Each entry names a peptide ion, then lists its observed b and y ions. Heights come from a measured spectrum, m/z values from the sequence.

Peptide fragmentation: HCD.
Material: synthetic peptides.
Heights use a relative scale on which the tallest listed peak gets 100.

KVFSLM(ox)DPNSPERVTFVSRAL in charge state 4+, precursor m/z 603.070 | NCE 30
132.102 9 y1
203.139 1 y2
228.171 5 b2
273.174 1 y5++
346.708 2 y6++
359.240 1 y3
361.699 9 b6++
375.239 13 b3
419.212 4 b7++
425.579 11 y11+++
446.272 14 y4
454.589 1 y12+++
462.271 7 b4
467.739 2 b8++
524.955 32 y14+++
545.341 16 y5
563.297 2 y15+++
568.276 6 b10++
575.355 38 b5
589.338 6 y10++
612.309 1 y16+++
637.864 100 y11++
681.380 69 y12++
692.409 15 y6
722.391 11 b6
738.402 39 y13++
786.928 75 y14++
793.457 3 y7
808.909 1 b14++
837.417 37 b7
844.442 20 y15++
859.433 2 b15++
917.959 3 y16++
1048.513 2 b9

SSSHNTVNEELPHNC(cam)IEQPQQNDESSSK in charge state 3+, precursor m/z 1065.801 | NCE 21
234.145 6 y2
399.162 19 b4
408.209 12 y4
513.205 18 b5
537.251 13 y5
614.253 8 b6
713.321 18 b7
716.826 10 b13++
766.321 11 y7
773.848 6 b14++
827.364 6 b8
894.380 6 y8
910.405 19 b16++
950.908 9 y16++
956.407 13 b9
974.926 39 b17++
999.435 100 y17++
1038.956 78 b18++
1055.977 18 y18++
1085.449 23 b10
1119.491 76 y10
1120.498 51 y19++
1151.511 13 b20++
1185.019 5 y20++
1198.533 45 b11
1242.041 25 y21++
1247.550 17 y11
1272.562 6 b22++
1291.575 11 y22++
1330.076 7 b23++
1376.592 13 y12
1399.120 9 y24++

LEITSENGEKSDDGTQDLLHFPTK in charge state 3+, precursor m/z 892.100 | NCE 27
147.113 6 y1
243.134 100 b2
345.213 35 y3
356.218 14 b3
428.258 4 y7++
457.266 13 b4
492.282 24 y4
549.801 3 y9++
600.325 4 y10++
628.835 15 y11++
629.341 25 y5
673.340 3 b6
686.349 6 y12++
742.425 12 y6
743.862 3 y13++
787.378 8 y14++
787.383 8 b7
851.426 13 y15++
855.509 9 y7
910.395 11 b17++
944.458 12 y17++
966.937 3 b18++
970.536 10 y8
1001.479 22 y18++
1023.479 4 b19++
1066.000 16 y19++
1092.009 16 b20++
1109.517 58 y20++
1160.040 76 y21++
1165.543 11 b21++
1216.582 58 y22++
1256.663 9 y11
1264.593 4 b23++
1281.104 13 y23++
1303.601 4 b12
1418.628 4 b13

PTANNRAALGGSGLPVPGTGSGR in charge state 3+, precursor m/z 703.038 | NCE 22
175.119 1 y1
199.108 2 b2
270.145 1 b3
316.162 20 y7++
319.172 1 y3
327.670 1 b6++
363.188 1 b7++
365.696 1 y8++
376.194 1 y4
384.188 1 b4
398.707 1 b8++
414.222 38 y9++
455.249 4 b9++
470.764 3 y10++
477.242 1 y5
483.759 1 b10++
499.275 1 y11++
512.270 2 b11++
534.263 1 y6
542.791 1 y12++
555.786 6 b12++
571.302 1 y13++
584.297 38 b13++
599.812 1 y14++
631.316 52 y7
640.839 100 b14++
654.332 1 b6
656.354 1 y15++
689.365 8 b15++
730.384 5 y8
738.900 23 b16++
787.426 1 b17++
796.406 2 b8
827.437 87 y9
862.464 1 y19++
866.460 1 b19++
909.490 2 b9
919.485 1 y20++
940.521 1 y10
955.004 2 y21++
966.512 1 b10
997.543 2 y11
1005.527 1 y22++
1023.533 1 b11
1084.575 1 y12
1110.565 1 b12
1141.596 1 y13
1167.587 3 b13
1198.617 1 y14
1280.671 15 b14
1476.792 2 b16

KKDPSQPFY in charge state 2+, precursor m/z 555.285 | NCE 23
182.081 14 y1
257.197 8 b2
329.150 8 y2
372.224 20 b3
391.214 14 b7++
426.202 76 y3
464.748 100 b8++
554.261 3 y4
556.309 5 b5
684.367 74 b6
738.346 21 y6
781.420 4 b7
853.373 10 y7
928.489 13 b8
981.468 10 y8

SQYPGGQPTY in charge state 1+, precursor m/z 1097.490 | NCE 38
182.081 10 y1
216.098 100 b2
283.129 53 y2
379.161 14 b3
380.182 80 y3
476.214 2 b4
590.257 4 b6
718.315 3 b7
719.336 15 y7
882.399 2 y8

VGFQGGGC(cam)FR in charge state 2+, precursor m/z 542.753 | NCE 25
157.097 6 b2
175.119 3 y1
298.634 1 y5++
304.166 11 b3
322.187 3 y2
391.174 17 y7++
432.224 14 b4
464.708 26 y8++
482.218 2 y3
489.246 2 b5
493.219 6 y9++
539.240 5 y4
546.267 1 b6
596.261 18 y5
653.282 100 y6
763.319 2 b8
781.341 35 y7
910.388 1 b9
928.409 5 y8
985.431 19 y9

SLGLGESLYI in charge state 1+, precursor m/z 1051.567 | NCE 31
201.123 30 b2
258.145 100 b3
295.165 91 y2
371.229 32 b4
557.293 37 b6
644.325 29 b7
757.409 19 b8

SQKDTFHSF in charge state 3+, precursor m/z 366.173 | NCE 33
166.086 100 y1
216.098 20 b2
253.118 46 y2
390.177 64 y3
422.701 5 b7++
441.211 7 y7++
459.220 8 b4
537.246 16 y4
638.293 10 y5
753.320 25 y6

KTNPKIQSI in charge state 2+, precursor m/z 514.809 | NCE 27
132.102 19 y1
219.134 80 y2
230.150 28 b2
341.716 3 b6++
344.193 38 b3
347.193 24 y3
400.237 2 y7++
405.745 25 b7++
441.246 22 b4
449.261 55 b8++
450.761 1 y8++
460.277 7 y4
569.341 24 b5
588.372 13 y5
682.425 38 b6
685.424 100 y6
799.467 65 y7
810.483 53 b7
897.515 7 b8
900.515 90 y8

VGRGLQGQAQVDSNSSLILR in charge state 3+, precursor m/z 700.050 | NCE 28
157.097 1 b2
175.119 16 y1
288.203 23 y2
306.185 4 b6++
313.198 5 b3
334.696 5 b7++
344.721 1 y6++
370.220 3 b4
398.725 44 b8++
401.287 19 y3
401.743 1 y7++
434.243 54 b9++
445.259 1 y8++
483.304 17 b5
498.273 100 b10++
502.772 2 y9++
514.371 13 y4
547.807 28 b11++
552.306 5 y10++
601.403 24 y5
605.320 18 b12++
611.362 42 b6
616.336 3 y11++
648.836 4 b13++
651.854 2 y12++
668.384 12 b7
688.435 31 y6
705.858 3 b14++
744.394 1 y14++
749.374 4 b15++
792.890 1 b16++
796.442 38 b8
802.478 23 y7
808.424 1 y15++
867.480 35 b9
889.510 40 y8
893.476 1 y17++
995.538 27 b10
1000.038 2 y19++
1004.537 98 y9
1094.607 5 b11
1103.605 44 y10
1209.633 3 b12
1231.664 13 y11
1296.666 1 b13
1302.701 6 y12

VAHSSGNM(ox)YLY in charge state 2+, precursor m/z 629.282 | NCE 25
171.113 1 b2
182.081 23 y1
295.165 27 y2
308.172 2 b3
327.154 2 b7++
395.204 2 b4
400.671 62 b8++
458.229 2 y3
482.203 58 b9++
538.745 17 b10++
539.257 7 b6
605.264 1 y4
653.300 7 b7
800.336 67 b8
963.399 100 b9
1076.483 22 b10